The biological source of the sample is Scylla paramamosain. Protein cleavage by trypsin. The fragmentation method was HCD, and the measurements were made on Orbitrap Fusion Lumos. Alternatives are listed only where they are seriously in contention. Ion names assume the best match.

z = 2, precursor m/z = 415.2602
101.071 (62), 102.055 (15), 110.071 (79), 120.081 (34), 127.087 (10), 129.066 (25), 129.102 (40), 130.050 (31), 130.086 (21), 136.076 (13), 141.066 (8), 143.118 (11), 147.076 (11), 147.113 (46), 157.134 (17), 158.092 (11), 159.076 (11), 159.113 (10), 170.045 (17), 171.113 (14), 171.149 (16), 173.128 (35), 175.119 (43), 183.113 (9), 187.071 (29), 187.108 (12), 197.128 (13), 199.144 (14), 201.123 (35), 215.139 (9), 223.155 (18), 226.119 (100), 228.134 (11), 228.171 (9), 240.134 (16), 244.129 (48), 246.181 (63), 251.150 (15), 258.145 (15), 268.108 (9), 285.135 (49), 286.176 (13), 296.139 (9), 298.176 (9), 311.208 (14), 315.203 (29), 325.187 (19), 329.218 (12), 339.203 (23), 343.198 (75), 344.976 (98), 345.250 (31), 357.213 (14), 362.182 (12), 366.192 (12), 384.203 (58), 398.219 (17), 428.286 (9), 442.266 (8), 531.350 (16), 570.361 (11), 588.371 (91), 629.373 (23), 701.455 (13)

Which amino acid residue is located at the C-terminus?
Lysine [K].

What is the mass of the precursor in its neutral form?
In daltons, 828.506, from (m/z − 1.00728) × 2.

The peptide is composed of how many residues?
A total of 9 residues.

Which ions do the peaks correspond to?
a2 at 101.07 | b2 at 129.07 | y1-H2O at 129.10 | y1-NH3 at 130.09 | y1 at 147.11 | int GSV-H2O at 226.12 | y2-H2O at 228.17 | int LGS-H2O at 240.13 | int GSV at 244.13 | y2 at 246.18 | int LGS at 258.15 | y6-NH3(2+) at 286.18 | int GSVV at 343.20 | y3 at 345.25 | int LGSV at 357.21 | y5 at 531.35 | y6-H2O at 570.36 | y6 at 588.37 | y7 at 701.46

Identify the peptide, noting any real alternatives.
1. GALGSVVVK (prob. 99%)

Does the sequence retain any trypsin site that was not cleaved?
Count: 0.

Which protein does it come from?
Dihydropteridine reductase (O3P69_005204, A0AAW0UAF1), residues 44 to 52.

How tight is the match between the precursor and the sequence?
Error in ppm: -1.3 (calculated m/z 415.2607).

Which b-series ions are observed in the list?
b2.